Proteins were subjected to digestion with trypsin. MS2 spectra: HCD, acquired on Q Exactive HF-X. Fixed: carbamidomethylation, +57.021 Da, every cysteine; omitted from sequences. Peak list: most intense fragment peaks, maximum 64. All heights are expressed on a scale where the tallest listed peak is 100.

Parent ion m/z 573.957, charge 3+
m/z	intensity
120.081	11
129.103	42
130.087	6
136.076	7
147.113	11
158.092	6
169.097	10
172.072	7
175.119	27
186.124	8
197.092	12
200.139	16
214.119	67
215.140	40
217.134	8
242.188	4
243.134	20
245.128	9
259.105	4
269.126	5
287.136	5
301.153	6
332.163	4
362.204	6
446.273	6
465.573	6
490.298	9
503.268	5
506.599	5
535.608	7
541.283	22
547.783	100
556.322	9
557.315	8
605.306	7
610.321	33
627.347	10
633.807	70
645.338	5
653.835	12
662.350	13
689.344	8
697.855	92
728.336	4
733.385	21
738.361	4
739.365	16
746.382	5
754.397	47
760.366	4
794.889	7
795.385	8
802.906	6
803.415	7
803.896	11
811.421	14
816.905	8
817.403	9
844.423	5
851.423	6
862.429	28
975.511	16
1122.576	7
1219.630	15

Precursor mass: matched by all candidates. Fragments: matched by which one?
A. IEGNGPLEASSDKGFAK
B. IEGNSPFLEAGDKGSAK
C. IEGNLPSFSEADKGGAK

Answer: B
Series b and y, matched ions: 5 for A, 14 for B and 6 for C.

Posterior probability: 0.99
Ions assigned:
y1-H2O 129.10
a2 215.14
y12²⁺ 610.32
y9 862.43
y8 733.39
b2 243.13
y10 975.51
y15²⁺ 739.37
y2-H2O 200.14
y12 1219.63
y7 662.35
y13²⁺ 653.84
Imm-F 120.08
y16²⁺ 803.90
y1 147.11
y5 490.30
y16-NH3²⁺ 795.39
y11 1122.58
y16-H2O²⁺ 794.89
y4 362.20
y1-NH3 130.09
internal GDK 301.15
y9-H2O 844.42
internal GNS 259.11
internal SPF 332.16